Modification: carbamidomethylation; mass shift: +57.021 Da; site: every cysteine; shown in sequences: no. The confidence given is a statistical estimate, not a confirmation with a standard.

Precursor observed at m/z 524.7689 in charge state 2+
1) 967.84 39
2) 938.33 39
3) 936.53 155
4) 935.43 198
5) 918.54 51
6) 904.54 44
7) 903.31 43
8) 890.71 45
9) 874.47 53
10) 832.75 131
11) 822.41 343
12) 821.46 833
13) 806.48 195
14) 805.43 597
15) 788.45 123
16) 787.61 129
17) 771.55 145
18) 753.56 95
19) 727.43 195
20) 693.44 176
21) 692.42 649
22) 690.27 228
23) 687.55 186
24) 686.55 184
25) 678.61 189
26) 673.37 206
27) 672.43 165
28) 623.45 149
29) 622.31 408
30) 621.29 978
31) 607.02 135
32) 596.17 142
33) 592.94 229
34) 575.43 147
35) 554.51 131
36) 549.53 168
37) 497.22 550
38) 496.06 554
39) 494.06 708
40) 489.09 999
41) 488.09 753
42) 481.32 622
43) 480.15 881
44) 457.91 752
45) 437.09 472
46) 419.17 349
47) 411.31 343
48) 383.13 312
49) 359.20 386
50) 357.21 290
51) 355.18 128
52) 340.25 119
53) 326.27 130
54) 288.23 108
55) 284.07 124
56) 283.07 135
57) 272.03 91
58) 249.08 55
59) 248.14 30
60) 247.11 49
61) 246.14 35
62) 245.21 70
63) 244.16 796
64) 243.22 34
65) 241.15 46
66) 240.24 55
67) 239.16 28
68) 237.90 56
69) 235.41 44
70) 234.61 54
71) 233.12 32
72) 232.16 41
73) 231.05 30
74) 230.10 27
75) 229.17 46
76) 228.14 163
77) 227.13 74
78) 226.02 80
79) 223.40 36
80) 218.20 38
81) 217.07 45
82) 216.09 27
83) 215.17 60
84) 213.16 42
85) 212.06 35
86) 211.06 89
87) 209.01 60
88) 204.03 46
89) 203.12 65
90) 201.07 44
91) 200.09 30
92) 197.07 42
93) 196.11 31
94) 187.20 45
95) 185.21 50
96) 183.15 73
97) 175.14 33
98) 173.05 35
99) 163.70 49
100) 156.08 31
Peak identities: y2 (244.16), y3 (359.20), y5 (621.29), y6 (692.42), y7 (821.46), y7++ (411.31), y8 (935.43), b2 (228.14), b3 (357.21), b6 (690.27), b7 (805.43), b2-NH3 (211.06), b3-NH3 (340.25), b6-H2O (672.43), b6-NH3 (673.37), a2 (200.09), a8 (874.47), y5 isotope (622.31), y6 isotope (693.44), b7 isotope (806.48), y7 isotope (822.41)
Match: INEAYVDPK, probability 0.99
Elemental formula: C47H73N11O16
Mass error: -0.4 ppm
Explained intensity: 37%
Bond coverage: 6 of 8

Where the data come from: The sample was sourced from Arabidopsis thaliana. The digest was prepared with trypsin. MS/MS acquired on LTQ Orbitrap Velos. Fragment m/z values are accurate only to about 0.5.